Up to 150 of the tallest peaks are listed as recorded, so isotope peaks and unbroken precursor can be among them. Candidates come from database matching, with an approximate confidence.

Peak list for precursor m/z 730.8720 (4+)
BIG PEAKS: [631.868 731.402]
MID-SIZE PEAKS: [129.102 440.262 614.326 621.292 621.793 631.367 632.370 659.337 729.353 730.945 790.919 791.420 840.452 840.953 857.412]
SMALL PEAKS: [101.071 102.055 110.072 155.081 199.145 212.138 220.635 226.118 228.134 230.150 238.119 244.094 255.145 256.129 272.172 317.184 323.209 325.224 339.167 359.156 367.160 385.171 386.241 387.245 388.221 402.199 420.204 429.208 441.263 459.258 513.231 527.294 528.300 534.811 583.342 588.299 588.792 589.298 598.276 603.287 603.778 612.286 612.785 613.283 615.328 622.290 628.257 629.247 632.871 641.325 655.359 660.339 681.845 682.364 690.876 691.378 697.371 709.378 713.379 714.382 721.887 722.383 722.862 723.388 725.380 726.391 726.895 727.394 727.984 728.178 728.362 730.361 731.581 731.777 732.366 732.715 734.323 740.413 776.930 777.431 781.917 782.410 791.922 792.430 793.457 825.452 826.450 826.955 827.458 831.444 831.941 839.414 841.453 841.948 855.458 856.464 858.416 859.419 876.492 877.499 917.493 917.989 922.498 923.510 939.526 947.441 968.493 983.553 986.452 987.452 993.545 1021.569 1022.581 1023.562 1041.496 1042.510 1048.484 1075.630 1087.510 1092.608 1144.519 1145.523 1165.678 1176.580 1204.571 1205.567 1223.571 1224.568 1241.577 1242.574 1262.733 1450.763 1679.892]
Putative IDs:
  TKSAAEAPVKPQTAAEVPGTEQDSSPAPR | 0.99
Elemental formula: C123H202N36O46 | Theoretical neutral mass: 2919.4574 Da | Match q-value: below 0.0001 | From protein: Transcription termination factor Rho (rho, B2UQ10) | Residues the ladder does not order: T1-K2, P8-V9, P11-T13, Q22-D23, P26-A27, P28-R29
Annotated peaks:
* 272.172 = y2
* 440.262 = y4
* 220.635 = y4++
* 527.294 = y5
* 614.326 = y6
* 857.412 = y8
* 429.208 = y8++
* 986.452 = y9
* 1087.510 = y10
* 1144.519 = y11
* 1241.577 = y12
* 621.292 = y12++
* 230.150 = b2
* 317.184 = b3
* 388.221 = b4
* 459.258 = b5
* 588.299 = b6
* 659.337 = b7
* 855.458 = b9
* 983.553 = b10
* 655.359 = b13++
* 690.876 = b14++
* 726.391 = b15++
* 790.919 = b16++
* 1679.892 = b17
* 840.452 = b17++
* 917.493 = b19++
* 255.145 = y2-NH3
* 420.204 = y8-H2O++
* 1223.571 = y12-H2O
* 612.286 = y12-H2O++
* 212.138 = b2-H2O
* 641.325 = b7-H2O
* 682.364 = b14-NH3++
* 781.917 = b16-H2O++
* 831.444 = b17-H2O++
* 827.458 = a9
* 155.081 = internal PG
* 226.118 = internal PQ
* 238.119 = internal PGT-H2O
* 244.094 = internal QD
* 256.129 = internal PGT
* 325.224 = internal PVK
* 359.156 = internal TEQ
* 385.171 = internal PGTE
* 513.231 = internal PGTEQ
* 628.257 = internal PGTEQD
* 101.071 = immonium Q
* 102.055 = immonium E
* 441.263 = y4 iso1
* 528.300 = y5 iso1
* 589.298 = b6 iso1
* 612.785 = y12-H2O++ iso1
* 613.283 = y12-H2O++ iso2
* 615.328 = y6 iso1
* 621.793 = y12++ iso1
* 622.290 = y12++ iso2
* 660.339 = b7 iso1
* 691.378 = b14++ iso1
* 726.895 = b15++ iso1
* 727.394 = b15++ iso2
* 791.420 = b16++ iso1
* 791.922 = b16++ iso2
* 792.430 = b16++ iso3
* 831.941 = b17-H2O++ iso1
* 840.953 = b17++ iso1
* 841.453 = b17++ iso2
* 841.948 = b17++ iso3
* 856.464 = b9 iso1
* 858.416 = y8 iso1
* 859.419 = y8 iso2
* 917.989 = b19++ iso1
* 987.452 = y9 iso1
* 1145.523 = y11 iso1
* 1224.568 = y12-H2O iso1
* 1242.574 = y12 iso1

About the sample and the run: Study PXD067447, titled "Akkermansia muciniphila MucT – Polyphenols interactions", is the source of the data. The sample comes from Akkermansia muciniphila ATCC BAA-835. Sample conditions: strain: MucT (ATCC BAA-835); material: cells; medium: basal medium; treatment: vehicle control; time: 21 h. Peptides were produced with trypsin as the protease. For these measurements the instrument was Orbitrap Exploris 480 and fragmentation was done by HCD.